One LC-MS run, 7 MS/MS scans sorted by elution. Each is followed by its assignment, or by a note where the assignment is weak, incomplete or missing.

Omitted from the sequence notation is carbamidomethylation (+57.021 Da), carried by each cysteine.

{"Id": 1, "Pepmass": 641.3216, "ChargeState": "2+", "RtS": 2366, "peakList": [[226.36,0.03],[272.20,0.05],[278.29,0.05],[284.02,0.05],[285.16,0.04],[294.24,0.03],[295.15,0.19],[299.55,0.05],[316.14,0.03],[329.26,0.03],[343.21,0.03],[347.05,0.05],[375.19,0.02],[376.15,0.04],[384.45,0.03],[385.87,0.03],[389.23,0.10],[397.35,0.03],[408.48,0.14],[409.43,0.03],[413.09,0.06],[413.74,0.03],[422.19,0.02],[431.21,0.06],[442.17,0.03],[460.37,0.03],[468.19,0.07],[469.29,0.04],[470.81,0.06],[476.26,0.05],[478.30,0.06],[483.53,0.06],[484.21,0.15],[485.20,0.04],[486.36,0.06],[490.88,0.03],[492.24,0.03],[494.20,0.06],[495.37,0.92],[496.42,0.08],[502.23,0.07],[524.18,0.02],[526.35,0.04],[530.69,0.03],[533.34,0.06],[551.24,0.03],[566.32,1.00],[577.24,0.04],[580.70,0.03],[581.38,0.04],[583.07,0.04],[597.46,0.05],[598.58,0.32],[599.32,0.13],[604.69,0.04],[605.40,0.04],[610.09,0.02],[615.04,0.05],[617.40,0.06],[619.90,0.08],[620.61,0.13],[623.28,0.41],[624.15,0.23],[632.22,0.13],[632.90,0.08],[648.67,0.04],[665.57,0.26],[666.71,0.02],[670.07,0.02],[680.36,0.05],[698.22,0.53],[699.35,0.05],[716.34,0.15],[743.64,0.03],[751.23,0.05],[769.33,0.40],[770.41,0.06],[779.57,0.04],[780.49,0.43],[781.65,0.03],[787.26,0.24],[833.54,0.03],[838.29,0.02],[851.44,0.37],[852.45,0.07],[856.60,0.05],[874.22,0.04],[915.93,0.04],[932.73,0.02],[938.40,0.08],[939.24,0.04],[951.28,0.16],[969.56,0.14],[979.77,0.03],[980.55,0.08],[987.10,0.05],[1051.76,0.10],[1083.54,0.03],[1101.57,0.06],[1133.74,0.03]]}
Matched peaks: y2 (295.15) | y3 (408.48) | y4 (495.37) | y5 (566.32) | y6 (665.57) | y7 (780.49) | y8 (851.44) | y9 (980.55) | y10 (1051.76) | b4 (431.21) | b5 (502.23) | b6 (617.40) | b7 (716.34) | b8 (787.26) | b11 (1101.57) | y4-NH3 (478.30) | y8-H2O (833.54) | b5-H2O (484.21) | b6-H2O (599.32) | b7-H2O (698.22) | b8-H2O (769.33) | b10-H2O (969.56) | b11-H2O (1083.54) | parent-H2O++ (632.22) | y3 iso1 (409.43) | b5-H2O iso1 (485.20) | y4 iso1 (496.42) | y6 iso1 (666.71) | b7-H2O iso1 (699.35) | b8-H2O iso1 (770.41) | y7 iso1 (781.65) | y8 iso1 (852.45)
Plausible peptides: {"ETAEADVASLNR(+6)": "high, 99%"}
Explained intensity: 61%; Bonds covered: 10 of 11; Protein: Tropomyosin 1, alpha (Tpm1, E9Q455); Residues: 43-54; Species: Mus musculus

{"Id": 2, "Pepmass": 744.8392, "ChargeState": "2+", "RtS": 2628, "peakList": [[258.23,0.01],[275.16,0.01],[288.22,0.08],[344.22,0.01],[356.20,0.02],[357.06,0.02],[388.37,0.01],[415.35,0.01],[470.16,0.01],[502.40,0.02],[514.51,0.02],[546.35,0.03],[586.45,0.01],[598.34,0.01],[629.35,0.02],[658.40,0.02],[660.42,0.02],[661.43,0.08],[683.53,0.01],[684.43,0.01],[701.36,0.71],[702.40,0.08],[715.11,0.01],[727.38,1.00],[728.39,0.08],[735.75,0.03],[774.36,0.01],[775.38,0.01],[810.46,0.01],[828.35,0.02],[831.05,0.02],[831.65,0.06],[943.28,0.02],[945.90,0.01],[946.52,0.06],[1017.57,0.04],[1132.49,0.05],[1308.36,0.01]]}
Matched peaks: y2 (344.22) | y3 (415.35) | y4 (546.35) | y5 (661.43) | y7 (831.65) | y8 (946.52) | y9 (1017.57) | y10 (1132.49) | b7 (658.40) | b10 (943.28)
Plausible peptides: {"VGAEDADGIDMAYR(+6)": "fairly high, 90%"}
Explained intensity: 15%; Bonds covered: 8 of 13; Protein: Alanine--tRNA ligase, cytoplasmic (Aars1, Q8BGQ7); Residues: 283-296; Species: Mus musculus

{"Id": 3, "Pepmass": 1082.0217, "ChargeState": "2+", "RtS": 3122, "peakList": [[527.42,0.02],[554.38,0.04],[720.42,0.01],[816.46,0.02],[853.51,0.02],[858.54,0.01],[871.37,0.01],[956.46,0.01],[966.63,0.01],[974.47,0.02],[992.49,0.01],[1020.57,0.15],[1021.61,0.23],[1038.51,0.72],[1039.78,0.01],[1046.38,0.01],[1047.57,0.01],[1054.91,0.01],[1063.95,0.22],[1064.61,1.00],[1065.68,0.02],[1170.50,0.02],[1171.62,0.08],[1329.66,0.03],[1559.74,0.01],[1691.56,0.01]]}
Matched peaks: y8 (858.54) | y11 (1171.62) | y13 (1329.66) | b11 (992.49) | b11-H2O (974.47)
Plausible peptides: {"AASADSTTEGTPTDGFTVLSTK(+6)": "low, 60%"}

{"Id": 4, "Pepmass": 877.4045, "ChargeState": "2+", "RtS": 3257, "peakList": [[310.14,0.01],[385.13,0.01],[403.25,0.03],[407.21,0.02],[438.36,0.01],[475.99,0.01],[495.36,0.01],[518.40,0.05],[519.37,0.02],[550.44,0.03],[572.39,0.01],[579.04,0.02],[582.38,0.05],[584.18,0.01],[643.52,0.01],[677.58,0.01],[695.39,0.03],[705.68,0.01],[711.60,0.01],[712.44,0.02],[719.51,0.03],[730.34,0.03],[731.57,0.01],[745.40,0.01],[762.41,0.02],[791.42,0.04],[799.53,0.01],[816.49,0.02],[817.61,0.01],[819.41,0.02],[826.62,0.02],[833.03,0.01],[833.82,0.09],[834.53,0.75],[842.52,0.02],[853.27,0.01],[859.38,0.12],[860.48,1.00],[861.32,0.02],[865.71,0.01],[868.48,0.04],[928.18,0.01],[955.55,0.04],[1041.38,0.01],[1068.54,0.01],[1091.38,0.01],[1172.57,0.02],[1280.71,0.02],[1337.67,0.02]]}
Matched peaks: y3 (438.36) | y4 (495.36) | y5 (582.38) | y6 (695.39) | y7 (826.62) | y8 (955.55) | y12 (1337.67) | y14++ (791.42) | b11 (1172.57) | parent-H2O++ (868.48)
Plausible peptides: {"TAEDGPDLEMLSGQER(+6)": "fairly high, 90%"}
Explained intensity: 10%; Bonds covered: 8 of 15; Protein: Peptidyl-prolyl cis-trans isomerase FKBP8 (Fkbp8, O35465); Residues: 192-207; Species: Mus musculus

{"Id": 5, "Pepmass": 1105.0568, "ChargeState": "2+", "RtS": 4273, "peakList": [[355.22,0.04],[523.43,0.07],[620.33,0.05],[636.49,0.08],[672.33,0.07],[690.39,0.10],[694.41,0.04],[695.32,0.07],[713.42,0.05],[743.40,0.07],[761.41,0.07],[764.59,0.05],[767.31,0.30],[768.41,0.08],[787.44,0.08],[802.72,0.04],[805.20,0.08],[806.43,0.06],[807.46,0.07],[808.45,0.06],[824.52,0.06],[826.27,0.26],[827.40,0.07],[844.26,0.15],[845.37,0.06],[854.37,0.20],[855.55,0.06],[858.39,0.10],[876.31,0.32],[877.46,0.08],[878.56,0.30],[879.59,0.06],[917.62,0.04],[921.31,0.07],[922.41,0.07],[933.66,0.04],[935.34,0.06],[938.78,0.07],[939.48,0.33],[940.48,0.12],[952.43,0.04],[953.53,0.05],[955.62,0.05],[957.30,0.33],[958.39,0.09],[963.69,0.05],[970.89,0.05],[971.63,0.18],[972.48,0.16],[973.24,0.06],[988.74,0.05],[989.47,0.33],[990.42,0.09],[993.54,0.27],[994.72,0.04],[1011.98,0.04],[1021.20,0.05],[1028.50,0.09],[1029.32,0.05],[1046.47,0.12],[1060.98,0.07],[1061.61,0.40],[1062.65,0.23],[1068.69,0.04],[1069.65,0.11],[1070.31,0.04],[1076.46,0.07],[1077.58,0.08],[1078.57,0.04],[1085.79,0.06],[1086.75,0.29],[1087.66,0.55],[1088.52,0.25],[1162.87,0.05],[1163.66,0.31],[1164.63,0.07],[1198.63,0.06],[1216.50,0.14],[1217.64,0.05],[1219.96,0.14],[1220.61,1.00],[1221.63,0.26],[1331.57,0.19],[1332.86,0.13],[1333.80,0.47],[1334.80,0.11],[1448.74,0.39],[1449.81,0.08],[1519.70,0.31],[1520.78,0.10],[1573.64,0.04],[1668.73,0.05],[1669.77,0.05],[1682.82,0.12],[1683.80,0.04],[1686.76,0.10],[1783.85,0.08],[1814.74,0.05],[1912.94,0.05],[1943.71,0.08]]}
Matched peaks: y4 (523.43) | y5 (636.49) | y6 (764.59) | y7 (878.56) | y8 (993.54) | y10 (1163.66) | y11 (1220.61) | y12 (1333.80) | y13 (1448.74) | y14 (1519.70) | y15 (1682.82) | y16 (1783.85) | y17 (1912.94) | y17++ (957.30) | y18++ (1021.20) | y19++ (1069.65) | b6 (690.39) | b7 (761.41) | b8 (876.31) | b9 (989.47) | b10 (1046.47) | b12 (1216.50) | b13 (1331.57) | b15 (1573.64) | b16 (1686.76) | b17 (1814.74) | b6-H2O (672.33) | b7-H2O (743.40) | b8-H2O (858.39) | b10-H2O (1028.50) | b12-H2O (1198.63) | b16-H2O (1668.73) | b8 iso1 (877.46) | y7 iso1 (879.59) | b9 iso1 (990.42) | y8 iso1 (994.72) | b10-H2O iso1 (1029.32) | y10 iso1 (1164.63) | b12 iso1 (1217.64) | y11 iso1 (1221.63) | y12 iso1 (1334.80) | y13 iso1 (1449.81) | y14 iso1 (1520.78) | y15 iso1 (1683.80)
Plausible peptides: {"APQETYADIGGLDNQIQEIK(+6)": "high, 99%"}
Explained intensity: 53%; Bonds covered: 16 of 19; Protein: 26S proteasome regulatory subunit 4 (Psmc1, P62192); Residues: 179-198; Species: Mus musculus

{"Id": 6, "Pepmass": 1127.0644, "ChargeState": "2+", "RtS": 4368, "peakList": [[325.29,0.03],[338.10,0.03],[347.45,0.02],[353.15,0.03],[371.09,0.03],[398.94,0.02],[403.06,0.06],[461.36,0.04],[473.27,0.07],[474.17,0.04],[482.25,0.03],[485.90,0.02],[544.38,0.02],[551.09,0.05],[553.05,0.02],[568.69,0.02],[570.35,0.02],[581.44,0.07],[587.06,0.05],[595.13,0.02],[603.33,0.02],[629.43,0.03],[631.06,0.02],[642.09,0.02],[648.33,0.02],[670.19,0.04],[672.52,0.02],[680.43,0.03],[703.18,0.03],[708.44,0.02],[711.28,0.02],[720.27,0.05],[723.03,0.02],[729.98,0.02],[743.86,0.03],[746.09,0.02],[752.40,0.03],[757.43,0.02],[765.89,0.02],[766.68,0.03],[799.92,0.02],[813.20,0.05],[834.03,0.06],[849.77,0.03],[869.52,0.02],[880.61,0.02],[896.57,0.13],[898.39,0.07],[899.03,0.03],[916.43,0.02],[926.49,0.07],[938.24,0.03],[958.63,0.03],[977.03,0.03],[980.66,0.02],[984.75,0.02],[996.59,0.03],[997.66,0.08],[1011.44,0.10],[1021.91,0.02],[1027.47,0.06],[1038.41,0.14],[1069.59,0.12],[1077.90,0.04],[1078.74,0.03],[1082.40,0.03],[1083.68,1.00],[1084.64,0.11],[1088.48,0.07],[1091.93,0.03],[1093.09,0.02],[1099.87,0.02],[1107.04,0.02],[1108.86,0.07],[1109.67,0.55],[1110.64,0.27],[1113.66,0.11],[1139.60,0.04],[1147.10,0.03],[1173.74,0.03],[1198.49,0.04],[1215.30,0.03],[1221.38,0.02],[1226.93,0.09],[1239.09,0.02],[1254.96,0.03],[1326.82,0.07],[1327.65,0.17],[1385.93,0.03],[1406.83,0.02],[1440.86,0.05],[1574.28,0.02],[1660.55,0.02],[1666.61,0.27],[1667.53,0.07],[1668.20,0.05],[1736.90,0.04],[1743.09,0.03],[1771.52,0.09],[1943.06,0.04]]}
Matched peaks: y3 (353.15) | y4 (482.25) | y5 (581.44) | y6 (680.43) | y9 (1038.41) | y10 (1139.60) | y11 (1226.93) | y12 (1327.65) | y13 (1440.86) | y15 (1666.61) | y15++ (834.03) | b5 (587.06) | b7 (813.20) | b8 (926.49) | b9 (1027.47) | b16 (1771.52) | b11-NH3 (1198.49) | y15 iso1 (1667.53)
Plausible peptides: {"AEEQEPELTSTPNFVVEVTK(+6)": "high, 99%"}
Explained intensity: 23%; Bonds covered: 10 of 19; Protein: Complement component 1 Q subcomponent-binding protein, mitochondrial (C1qbp, Q8R5L1); Residues: 153-172; Species: Mus musculus

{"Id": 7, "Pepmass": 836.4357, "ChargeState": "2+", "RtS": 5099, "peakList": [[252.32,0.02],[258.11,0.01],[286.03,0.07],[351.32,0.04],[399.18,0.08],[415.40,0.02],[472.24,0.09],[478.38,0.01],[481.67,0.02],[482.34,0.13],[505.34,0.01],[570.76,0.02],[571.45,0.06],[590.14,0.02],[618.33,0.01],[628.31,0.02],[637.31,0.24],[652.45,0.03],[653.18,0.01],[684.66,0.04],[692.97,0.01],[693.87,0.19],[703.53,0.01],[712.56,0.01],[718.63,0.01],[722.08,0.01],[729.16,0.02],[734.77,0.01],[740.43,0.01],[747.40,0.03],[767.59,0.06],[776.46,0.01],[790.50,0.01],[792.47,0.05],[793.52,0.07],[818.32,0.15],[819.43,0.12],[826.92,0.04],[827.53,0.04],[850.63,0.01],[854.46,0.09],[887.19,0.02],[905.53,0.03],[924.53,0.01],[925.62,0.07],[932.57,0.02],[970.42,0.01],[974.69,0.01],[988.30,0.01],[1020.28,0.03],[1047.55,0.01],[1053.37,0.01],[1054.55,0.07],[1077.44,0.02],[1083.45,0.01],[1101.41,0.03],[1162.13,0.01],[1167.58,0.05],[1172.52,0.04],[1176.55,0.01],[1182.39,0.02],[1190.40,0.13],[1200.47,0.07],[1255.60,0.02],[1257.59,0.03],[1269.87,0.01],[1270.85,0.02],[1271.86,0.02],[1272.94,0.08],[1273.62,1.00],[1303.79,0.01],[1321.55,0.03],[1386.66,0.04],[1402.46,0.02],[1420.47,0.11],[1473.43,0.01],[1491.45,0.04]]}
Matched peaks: y3 (415.40) | y4 (472.24) | y5 (571.45) | y8 (932.57) | y11 (1273.62) | y11++ (637.31) | y12 (1386.66) | y12++ (693.87) | b3 (286.03) | b4 (399.18) | b10 (1101.41) | b11 (1200.47) | b12 (1257.59) | b13 (1420.47) | y11-H2O (1255.60) | y11-H2O++ (628.31) | a11 (1172.52) | parent-H2O++ (827.53)
Plausible peptides: {"DGLLPEDTFIVGYAR(+6)": "high, 99%"}
Explained intensity: 53%; Bonds covered: 7 of 14; Protein: Glucose-6-phosphate 1-dehydrogenase X (G6pdx, Q00612); Residues: 58-72; Species: Mus musculus

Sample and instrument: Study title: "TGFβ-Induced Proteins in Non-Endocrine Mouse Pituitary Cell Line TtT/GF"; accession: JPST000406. The sample is from Mus musculus. Sample details: strain: TtT/GF; material: cultured cells; silac mix: vehicle (light) and SB431542 TGFβ receptor I inhibitor (heavy); fraction: fraction 1. The peptides come from proteins digested with trypsin. Acquisition was done on LTQ Orbitrap. Fragment masses are of low resolution, good to about 0.5 m/z.